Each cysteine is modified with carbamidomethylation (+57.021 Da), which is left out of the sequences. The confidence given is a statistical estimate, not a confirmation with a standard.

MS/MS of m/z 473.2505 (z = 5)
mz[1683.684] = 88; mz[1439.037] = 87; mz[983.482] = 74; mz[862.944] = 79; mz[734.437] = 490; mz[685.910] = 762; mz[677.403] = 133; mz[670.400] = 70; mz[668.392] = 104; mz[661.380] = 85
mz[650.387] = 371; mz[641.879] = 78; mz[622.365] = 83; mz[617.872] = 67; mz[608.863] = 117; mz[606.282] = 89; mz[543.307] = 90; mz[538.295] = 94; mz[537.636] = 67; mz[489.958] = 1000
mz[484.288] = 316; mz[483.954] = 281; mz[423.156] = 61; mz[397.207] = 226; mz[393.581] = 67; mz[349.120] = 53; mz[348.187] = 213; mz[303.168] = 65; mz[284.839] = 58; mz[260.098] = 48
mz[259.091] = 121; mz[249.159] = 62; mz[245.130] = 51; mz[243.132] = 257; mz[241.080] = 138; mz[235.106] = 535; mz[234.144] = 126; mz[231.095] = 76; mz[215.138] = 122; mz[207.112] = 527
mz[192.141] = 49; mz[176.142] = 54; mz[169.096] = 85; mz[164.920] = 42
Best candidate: AYLEEECPATLRKYLKYSK
Posterior probability: 99%
Molecular formula: C107H168N26O32S | Matched intensity: 71% | Source protein: Zinc-alpha-2-glycoprotein (AZGP1, P25311) | Protein's organism: Homo sapiens
Assigned peaks:
  169.10 int. PA
  207.11 a2
  215.14 int. TL
  231.10 int. EE-CO
  234.14 y2
  235.11 b2
  241.08 int. EE-H2O
  243.13 int. LE
  259.09 int. EE
  348.19 b3
  397.21 y3
  489.96 y12+++
  543.31 y13+++
  606.28 b5
  641.88 y10-NH3++
  650.39 y10++
  677.40 y11-NH3++
  685.91 y11++
  734.44 y12++

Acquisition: The sample was prepared from Homo sapiens. The sample: material: urine; method: MStern blot, Q Exactive, 75 min gradient, DDA. Digested with trypsin. Fragmentation | HCD.